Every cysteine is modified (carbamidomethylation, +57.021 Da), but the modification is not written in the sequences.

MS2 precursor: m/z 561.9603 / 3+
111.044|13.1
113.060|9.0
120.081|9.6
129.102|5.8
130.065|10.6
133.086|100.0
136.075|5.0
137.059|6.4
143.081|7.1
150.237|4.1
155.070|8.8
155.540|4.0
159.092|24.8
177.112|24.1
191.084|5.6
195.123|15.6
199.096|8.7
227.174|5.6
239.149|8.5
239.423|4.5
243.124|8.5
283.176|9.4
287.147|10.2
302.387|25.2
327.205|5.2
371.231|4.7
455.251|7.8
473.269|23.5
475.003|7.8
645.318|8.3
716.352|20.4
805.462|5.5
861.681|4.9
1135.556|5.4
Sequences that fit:
#1 AAQALVDWLAGDPTGAK 90%
Modified residues: none
Chemical formula: C75H118N20O24
Theoretical neutral mass: 1682.8628 Da
Bonds covered: 4 of 16
Precursor neutral mass: 1682.859 Da
Annotation: 129.102: y1-18, 143.081: b2, 159.092: imm(W), 473.269: y5, 645.318: y7, 716.352: y8

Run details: The protease used was trypsin. MS used: Orbitrap Fusion. Note that fragments of known charge are reported as if singly charged.